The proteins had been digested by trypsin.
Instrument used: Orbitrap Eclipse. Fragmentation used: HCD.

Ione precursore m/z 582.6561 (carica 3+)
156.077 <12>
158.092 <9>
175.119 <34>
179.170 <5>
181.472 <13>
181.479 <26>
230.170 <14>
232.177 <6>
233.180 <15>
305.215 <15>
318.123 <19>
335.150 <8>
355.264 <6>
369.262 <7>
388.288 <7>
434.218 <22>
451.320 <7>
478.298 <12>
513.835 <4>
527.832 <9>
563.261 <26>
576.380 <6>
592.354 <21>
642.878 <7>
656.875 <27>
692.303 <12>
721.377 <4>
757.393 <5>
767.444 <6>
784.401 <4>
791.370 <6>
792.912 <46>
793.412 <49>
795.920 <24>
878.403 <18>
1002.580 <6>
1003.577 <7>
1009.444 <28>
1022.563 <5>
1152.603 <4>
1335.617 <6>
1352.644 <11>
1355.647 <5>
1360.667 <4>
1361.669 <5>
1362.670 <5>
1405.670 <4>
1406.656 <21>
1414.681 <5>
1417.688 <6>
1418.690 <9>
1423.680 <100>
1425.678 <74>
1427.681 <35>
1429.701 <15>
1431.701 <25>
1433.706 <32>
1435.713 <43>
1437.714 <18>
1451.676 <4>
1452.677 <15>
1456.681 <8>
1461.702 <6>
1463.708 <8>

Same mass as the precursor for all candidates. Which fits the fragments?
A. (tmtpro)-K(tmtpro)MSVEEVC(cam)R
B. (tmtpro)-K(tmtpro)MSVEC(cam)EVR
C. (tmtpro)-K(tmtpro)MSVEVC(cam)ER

Best fit: A
The number of matched b and y ions is 13 for A, 10 for B and 10 for C.

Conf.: high, 99%
Interpreted peaks: 175.119: y1, 335.150: y2, 434.218: y3, 563.261: y4, 692.303: y5, 791.370: y6, 878.403: y7, 1009.444: y8, 369.262: b1++, 478.298: b3++, 527.832: b4++, 592.354: b5++, 656.875: b6++, 158.092: y1-NH3, 318.123: y2-NH3, 305.215: whole tag